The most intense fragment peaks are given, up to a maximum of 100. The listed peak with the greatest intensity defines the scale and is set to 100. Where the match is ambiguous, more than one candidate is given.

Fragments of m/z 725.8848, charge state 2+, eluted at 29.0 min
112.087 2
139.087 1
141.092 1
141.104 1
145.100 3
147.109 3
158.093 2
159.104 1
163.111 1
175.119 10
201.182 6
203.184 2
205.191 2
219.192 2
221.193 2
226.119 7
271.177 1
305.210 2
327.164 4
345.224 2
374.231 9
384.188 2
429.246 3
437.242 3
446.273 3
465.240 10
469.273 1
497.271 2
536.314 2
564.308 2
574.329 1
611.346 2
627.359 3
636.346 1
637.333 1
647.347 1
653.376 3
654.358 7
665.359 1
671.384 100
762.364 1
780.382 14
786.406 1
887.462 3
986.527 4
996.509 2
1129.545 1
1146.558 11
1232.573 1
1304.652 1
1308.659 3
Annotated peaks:
175.119 y1 +R
345.224 y3 +GL
446.273 y4 +T
574.329 y5 +Q
671.384 y6 +P
786.406 y7 +D
887.462 y8 +T
986.527 y9 +V
465.240 b1 +[+304.2054]-C[+57.0215]
564.308 b2 +V
665.359 b3 +T
780.382 b4 +D
158.093 y1-NH3
271.177 y2-NH3
429.246 y4-NH3
653.376 y6-H2O
654.358 y6-NH3
647.347 b3-H2O
762.364 b4-H2O
1146.558 b8-NH3
437.242 a1
536.314 a2
226.119 internal PQ
327.164 internal PQT
384.188 internal PQTG
497.271 internal PQTGL
112.087 Imm-R-NH3
305.210 intact tag
Assignment: [+304.2054]-C[+57.0215]VTDPQTGLR 0.99
Molecular formula: C53[13C]7H103N18[15N]O20S
Calculated monoisotopic mass: 1449.7553 Da
Matched intensity: 79%
Backbone bonds with an ion: 8 of 9
Residues the ladder does not order: G8-L9

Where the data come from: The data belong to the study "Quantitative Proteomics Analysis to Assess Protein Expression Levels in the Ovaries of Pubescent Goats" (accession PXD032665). Organism of origin: Capra hircus. The sample: strain: Anhui white goat; material: ovary; itraq mix: prepubertal and pubertal ovaries. The digestion used trypsin. Acquisition was done on Q Exactive HF.